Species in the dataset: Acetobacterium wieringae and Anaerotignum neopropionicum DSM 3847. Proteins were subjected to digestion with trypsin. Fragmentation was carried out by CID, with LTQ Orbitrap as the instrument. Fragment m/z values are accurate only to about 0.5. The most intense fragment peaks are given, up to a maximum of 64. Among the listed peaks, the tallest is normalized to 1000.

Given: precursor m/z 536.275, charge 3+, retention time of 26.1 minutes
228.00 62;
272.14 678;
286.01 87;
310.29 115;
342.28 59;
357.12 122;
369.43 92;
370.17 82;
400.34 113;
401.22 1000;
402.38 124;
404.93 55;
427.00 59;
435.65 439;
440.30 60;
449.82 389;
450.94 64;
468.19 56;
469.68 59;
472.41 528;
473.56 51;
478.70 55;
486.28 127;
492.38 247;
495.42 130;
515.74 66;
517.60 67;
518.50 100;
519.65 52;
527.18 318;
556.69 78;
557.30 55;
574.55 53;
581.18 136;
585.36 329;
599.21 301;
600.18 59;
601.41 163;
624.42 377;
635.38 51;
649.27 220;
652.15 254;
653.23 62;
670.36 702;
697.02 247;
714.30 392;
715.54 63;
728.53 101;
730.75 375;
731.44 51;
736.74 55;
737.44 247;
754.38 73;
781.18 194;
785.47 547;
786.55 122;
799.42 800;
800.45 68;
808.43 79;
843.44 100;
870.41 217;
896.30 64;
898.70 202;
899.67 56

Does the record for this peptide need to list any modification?
Modifications to report: none.

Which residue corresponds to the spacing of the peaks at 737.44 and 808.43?
Taking the difference yields 70.99, in agreement with alanine (A), residue mass 71.04.

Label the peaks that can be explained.
y2+: 310.29
y4+: 495.42
y5+: 624.42
y6+: 737.44
y6++: 369.43
y7+: 808.43
y7++: 404.93
y8++: 440.30
b5+: 599.21
b6+: 728.53
b7+: 799.42
b7++: 400.34
b8+: 870.41
b8++: 435.65
b9++: 492.38
b12++: 649.27
b13++: 730.75
b5+ isotope: 600.18
b7+ isotope: 800.45

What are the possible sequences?
LREEAEAALENAYK, 99%

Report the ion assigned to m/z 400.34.
The peak at m/z 400.34 is b7++: the first 7 residues (LREEAEA), charge 2+.

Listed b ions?
b5, b6, b7, b8, b9, b12 and b13.

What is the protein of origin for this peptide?
V-type ATP synthase subunit D (ntpD, A0A136WD44, Anaerotignum neopropionicum), residues 51 to 64.